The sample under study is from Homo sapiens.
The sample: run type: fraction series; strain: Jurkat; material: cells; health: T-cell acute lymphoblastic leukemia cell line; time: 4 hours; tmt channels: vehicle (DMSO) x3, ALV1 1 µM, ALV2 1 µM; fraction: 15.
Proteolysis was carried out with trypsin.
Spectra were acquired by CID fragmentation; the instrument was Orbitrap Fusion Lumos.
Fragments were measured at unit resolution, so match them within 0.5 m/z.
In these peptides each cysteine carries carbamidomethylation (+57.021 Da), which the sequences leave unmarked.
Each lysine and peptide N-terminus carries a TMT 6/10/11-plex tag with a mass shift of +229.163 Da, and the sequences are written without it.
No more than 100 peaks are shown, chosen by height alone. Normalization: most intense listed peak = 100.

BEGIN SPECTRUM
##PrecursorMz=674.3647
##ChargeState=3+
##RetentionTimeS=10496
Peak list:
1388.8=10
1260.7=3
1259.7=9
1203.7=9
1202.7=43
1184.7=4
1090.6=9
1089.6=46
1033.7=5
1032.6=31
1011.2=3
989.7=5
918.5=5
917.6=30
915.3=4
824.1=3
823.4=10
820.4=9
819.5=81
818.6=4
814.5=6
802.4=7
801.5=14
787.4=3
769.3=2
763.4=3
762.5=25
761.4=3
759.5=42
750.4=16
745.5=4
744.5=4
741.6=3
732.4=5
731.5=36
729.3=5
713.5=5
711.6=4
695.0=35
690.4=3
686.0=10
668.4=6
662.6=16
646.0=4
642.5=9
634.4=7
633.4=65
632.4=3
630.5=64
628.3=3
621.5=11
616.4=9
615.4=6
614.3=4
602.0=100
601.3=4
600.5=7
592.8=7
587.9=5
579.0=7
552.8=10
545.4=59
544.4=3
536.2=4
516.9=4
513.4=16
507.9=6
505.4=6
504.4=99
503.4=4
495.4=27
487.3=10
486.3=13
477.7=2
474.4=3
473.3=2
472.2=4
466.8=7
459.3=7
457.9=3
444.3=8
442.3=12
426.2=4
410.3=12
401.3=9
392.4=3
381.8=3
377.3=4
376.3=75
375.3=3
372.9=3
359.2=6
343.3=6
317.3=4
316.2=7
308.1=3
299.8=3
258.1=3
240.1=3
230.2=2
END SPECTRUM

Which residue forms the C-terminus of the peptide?
Lysine, i.e. K.

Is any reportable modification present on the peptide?
Negative.

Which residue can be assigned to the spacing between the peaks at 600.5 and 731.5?
The two peaks differ by 131.0; this matches methionine (M), residue mass 131.0.

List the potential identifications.
#1 IVASMWDGLGEEQK (99%)

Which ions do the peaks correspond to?
b(9)^2+ (602.0), y(2) (504.4), y(5) (819.5), y(1) (376.3), y(3) (633.4), b(10)^2+ (630.5), b(8)^2+ (545.4), b(8) (1089.6), b(9) (1202.7), b(12)^2+ (759.5), b(5) (731.5), b(11)^2+ (695.0), b(7) (1032.6), b(6) (917.6), y(7)^2+ or b(3)-H2O (495.4), y(4) (762.5), b(3) (513.4), b(12)-H2O^2+ (750.4), y(5)-H2O (801.5), y(7)-H2O^2+ or y(2)-H2O (486.3), y(5)^2+ (410.3), b(2) (442.3), b(10)-H2O^2+ (621.5), b(11) (1388.8), b(13)^2+ (823.4), y(8)^2+ (552.8), b(11)-H2O^2+ (686.0), y(3)-NH3 (616.4), b(9) isotope (1203.7), b(10) (1259.7), b(8) isotope (1090.6), y(5) isotope (820.4), b(4) (600.5), y(6)^2+ (466.8), y(3) isotope (634.4), y(3)-H2O (615.4), y(2) isotope (505.4), b(1) (343.3), b(6) isotope (918.5), b(7) isotope (1033.7), b(5)-H2O (713.5), y(7) (989.7), b(5) isotope (732.4), b(9)-H2O (1184.7), b(7)^2+ (516.9), y(1) isotope (377.3), y(4)-NH3 (745.5), y(10)^2+ (711.6), y(4)-H2O (744.5), y(9)^2+ (646.0), b(10) isotope (1260.7), y(4)^2+ (381.8), y(4) isotope (763.4)

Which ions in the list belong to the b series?
b1, b2, b3, b4, b5, b6, b7, b8, b9, b10, b11, b12 and b13.

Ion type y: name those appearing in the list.
y1, y2, y3, y4, y5, y6, y7, y8, y9 and y10.